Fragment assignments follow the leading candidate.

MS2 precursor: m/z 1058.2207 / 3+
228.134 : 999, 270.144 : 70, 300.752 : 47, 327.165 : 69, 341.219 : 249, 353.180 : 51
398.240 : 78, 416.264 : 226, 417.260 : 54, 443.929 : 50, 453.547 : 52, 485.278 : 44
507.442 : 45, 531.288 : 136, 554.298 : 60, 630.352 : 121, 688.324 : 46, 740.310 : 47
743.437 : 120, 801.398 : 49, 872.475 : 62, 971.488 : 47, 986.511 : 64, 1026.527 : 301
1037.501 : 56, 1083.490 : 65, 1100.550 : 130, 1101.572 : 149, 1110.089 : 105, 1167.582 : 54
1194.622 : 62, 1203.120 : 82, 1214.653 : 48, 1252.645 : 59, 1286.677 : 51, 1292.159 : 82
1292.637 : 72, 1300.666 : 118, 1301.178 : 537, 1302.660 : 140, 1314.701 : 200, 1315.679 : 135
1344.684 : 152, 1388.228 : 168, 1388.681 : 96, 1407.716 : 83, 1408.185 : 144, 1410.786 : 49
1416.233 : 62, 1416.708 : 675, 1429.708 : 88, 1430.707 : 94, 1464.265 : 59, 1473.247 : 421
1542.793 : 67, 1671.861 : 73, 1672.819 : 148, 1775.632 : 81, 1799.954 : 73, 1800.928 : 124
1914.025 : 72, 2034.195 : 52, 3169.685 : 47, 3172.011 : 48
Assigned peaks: {"416.264": "y3", "531.288": "y4", "630.352": "y5", "743.437": "y6", "872.475": "y7", "986.511": "y8", "1214.653": "y10", "1315.679": "y11", "1430.707": "y12", "1672.819": "y14", "1800.928": "y15", "1914.025": "y16", "1110.089": "y19^2+", "1167.582": "y20^2+", "1203.120": "y21^2+", "1252.645": "y22^2+", "1301.178": "y23^2+", "1344.684": "y24^2+", "1388.228": "y25^2+", "1416.708": "y26^2+", "1473.247": "y27^2+", "228.134": "b2", "341.219": "b3", "398.240": "b4", "485.278": "b5", "1101.572": "b11", "1194.622": "y21-17^2+", "1292.159": "y23-18^2+", "1292.637": "y23-17^2+", "1407.716": "y26-18^2+", "1408.185": "y26-17^2+", "1464.265": "y27-18^2+", "554.298": "b6-18", "971.488": "b19-17^2+"}
Ranking:
1. NIIGSSPVADFSAIKELDTLN(+0.98)NEIVDLQR - toss-up, 40%
2. NIIGSSPVADFSAIKELDTLNN(+0.98)EIVDLQR - long shot, 5%

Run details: The origin of the sample is Homo sapiens. Sample details: strain: HEK293; material: cell lysate; extract: GFP-Trap affinity pull-down. The digestion used trypsin. Instrument: Q Exactive HF-X; fragmentation: HCD.